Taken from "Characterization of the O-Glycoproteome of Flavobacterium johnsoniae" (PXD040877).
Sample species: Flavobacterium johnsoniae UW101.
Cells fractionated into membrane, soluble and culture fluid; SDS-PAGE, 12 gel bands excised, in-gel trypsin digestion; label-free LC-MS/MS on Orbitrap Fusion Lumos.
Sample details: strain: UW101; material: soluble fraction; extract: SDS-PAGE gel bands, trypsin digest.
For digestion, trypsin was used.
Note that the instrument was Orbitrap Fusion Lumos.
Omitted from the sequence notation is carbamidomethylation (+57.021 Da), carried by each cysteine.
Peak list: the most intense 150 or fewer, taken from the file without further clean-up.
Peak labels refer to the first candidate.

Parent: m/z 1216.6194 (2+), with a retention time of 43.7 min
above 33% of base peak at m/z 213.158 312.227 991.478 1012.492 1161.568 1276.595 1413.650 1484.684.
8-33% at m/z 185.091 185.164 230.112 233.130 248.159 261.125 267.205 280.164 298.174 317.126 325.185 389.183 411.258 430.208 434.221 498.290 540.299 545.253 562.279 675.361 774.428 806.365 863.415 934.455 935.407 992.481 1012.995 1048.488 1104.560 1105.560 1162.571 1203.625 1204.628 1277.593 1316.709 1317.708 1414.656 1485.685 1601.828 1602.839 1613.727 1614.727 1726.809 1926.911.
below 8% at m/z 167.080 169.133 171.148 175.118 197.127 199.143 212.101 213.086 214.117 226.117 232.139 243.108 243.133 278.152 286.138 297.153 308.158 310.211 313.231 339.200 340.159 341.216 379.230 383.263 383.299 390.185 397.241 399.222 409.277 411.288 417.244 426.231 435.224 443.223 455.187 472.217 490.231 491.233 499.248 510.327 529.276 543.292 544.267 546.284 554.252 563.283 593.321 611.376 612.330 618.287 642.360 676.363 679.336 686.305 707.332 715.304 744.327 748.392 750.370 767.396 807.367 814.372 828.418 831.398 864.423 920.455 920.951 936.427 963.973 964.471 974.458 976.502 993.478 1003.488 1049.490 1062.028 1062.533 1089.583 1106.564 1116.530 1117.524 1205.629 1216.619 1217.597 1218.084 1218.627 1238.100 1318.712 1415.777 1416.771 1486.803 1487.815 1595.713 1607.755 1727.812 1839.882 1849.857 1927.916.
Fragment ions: 248.159 y2, 434.221 y4, 562.279 y5, 675.361 y6, 774.428 y7, 934.455 y8, 991.478 y9, 1104.560 y10, 1203.625 y11, 1316.709 y12, 1415.777 y13, 1486.803 y14, 1601.828 y15, 261.125 b2, 389.183 b3, 490.231 b4, 618.287 b5, 831.398 b7, 1116.530 b10, 544.267 y5-H2O, 545.253 y5-NH3, 974.458 y9-NH3, 593.321 y11-H2O^2, 197.127 b2-CH4SO, 325.185 b3-CH4SO, 426.231 b4-CH4SO, 472.217 b4-H2O, 715.304 b6-NH3, 767.396 b7-CH4SO, 814.372 b7-NH3, 233.130 a2, 1216.619 precursor^2, 286.138 internal VDA, 312.227 internal VIV, 317.126 internal GCV, 341.216 internal VIQ, 383.263 internal AVIV, 399.222 internal DAVI, 430.208 internal VIGC, 443.223 internal TQNV, 313.231 internal VIV M+1, 390.185 b3 M+1, 435.224 y4 M+1, 491.233 b4 M+1, 563.283 y5 M+1, 676.363 y6 M+1, 992.481 y9 M+1, 993.478 y9 M+2, 1105.560 y10 M+1, 1106.564 y10 M+2, 1117.524 b10 M+1, 1204.628 y11 M+1, 1205.629 y11 M+2, 1317.708 y12 M+1, 1318.712 y12 M+2, 1416.771 y13 M+1, 1487.815 y14 M+1, 1602.839 y15 M+1
Shortlist:
1. M(ox)LQTQNVDAVIVIGCVIQGETK (confident)
Mods: oxidation on M1 | Precursor mass error: -8.6 ppm | Share of listed intensity explained: 42% | Bonds covered: 17 of 21 | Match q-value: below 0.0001 | Protein: 6,7-dimethyl-8-ribityllumazine synthase (ribH, A5FNH3) | Position in protein: 75-96 | Order not fixed by the main ion series: M1-L2, N6-V7, G19-E20, T21-K22